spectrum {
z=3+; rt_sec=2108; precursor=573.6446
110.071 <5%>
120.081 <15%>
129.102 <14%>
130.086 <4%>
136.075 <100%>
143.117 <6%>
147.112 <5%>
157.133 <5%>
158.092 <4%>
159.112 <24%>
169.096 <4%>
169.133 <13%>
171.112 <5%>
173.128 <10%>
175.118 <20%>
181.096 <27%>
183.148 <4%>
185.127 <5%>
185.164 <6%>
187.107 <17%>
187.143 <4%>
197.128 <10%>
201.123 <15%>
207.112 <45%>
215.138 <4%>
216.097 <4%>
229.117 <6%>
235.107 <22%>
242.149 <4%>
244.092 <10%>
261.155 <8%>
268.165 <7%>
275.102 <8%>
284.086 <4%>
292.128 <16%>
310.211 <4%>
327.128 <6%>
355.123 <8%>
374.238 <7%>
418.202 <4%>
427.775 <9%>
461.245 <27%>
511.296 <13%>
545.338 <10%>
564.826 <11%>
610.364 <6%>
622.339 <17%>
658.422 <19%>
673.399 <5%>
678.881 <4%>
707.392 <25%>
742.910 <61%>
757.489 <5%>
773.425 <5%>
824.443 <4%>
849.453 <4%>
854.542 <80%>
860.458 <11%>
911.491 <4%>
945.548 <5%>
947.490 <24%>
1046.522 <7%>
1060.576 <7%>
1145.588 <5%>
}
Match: no confident match
Measured neutral mass: 1717.912 Da

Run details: Conditions of this sample: organism: Homo sapiens; material: ancient dental calculus; protein fraction: insoluble (GuHCl). Enzymatic digestion was performed using trypsin.